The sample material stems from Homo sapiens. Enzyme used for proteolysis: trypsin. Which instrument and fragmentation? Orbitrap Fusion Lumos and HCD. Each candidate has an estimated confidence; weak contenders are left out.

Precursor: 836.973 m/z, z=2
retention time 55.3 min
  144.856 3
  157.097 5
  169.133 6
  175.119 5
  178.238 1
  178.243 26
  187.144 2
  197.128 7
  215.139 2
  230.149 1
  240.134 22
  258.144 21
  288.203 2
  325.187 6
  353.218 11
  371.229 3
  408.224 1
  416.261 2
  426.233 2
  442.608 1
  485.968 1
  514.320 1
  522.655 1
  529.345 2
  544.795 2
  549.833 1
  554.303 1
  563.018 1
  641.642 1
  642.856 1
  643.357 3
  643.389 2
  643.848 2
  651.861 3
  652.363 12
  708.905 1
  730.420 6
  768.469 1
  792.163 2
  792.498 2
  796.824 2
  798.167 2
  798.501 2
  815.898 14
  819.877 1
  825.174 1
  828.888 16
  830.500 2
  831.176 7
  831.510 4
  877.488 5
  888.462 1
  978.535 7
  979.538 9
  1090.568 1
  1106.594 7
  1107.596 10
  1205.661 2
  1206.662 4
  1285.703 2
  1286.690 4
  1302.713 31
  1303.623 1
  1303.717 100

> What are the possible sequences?
[+43.0058]-ITIPVQTFSNLQIR (confidence 90%)

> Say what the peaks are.
175.12	y_1
288.20	y_2
416.26	y_3
529.35	y_4
643.39	y_5
730.42	y_6
877.49	y_7
978.54	y_8
1106.59	y_9
1205.66	y_10
1302.71	y_11
651.86	y_11++
157.10	b_1
258.14	b_2
371.23	b_3
544.80	y_9-H2O++
642.86	y_11-H2O++
240.13	b_2-H2O
353.22	b_3-H2O
230.15	a_2
325.19	int(PVQ)
426.23	int(PVQT)

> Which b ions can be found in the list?
b1, b2 and b3.